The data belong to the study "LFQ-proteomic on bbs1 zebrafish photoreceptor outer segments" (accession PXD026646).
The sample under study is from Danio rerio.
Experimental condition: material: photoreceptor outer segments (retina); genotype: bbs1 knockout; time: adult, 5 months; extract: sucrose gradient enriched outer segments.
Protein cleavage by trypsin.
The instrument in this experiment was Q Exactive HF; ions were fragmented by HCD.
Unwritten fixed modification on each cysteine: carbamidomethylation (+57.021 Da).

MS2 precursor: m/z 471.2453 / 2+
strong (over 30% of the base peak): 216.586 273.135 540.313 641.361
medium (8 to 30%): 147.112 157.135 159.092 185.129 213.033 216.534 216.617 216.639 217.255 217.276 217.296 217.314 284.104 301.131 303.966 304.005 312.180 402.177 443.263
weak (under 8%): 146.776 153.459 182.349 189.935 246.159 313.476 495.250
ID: NWTPPQAK, probability 0.99
Elemental formula: C43H64N12O12
Precursor error: -0.7 ppm
Share of listed intensity explained: 53%
From protein: ADP-ribosylation factor GTPase-activating protein 1 isoform X1 (arfgap1, A0AC58GP77)
Protein positions: 133-140
Protein's organism: Danio rerio
Order taken from the database: N1-W2, P5-A7
Annotation: 147.112 is y1, 443.263 is y4, 540.313 is y5, 641.361 is y6, 301.131 is b2, 402.177 is b3, 312.180 is y6-H2O++, 284.104 is b2-NH3, 273.135 is a2, 159.092 is Imm-W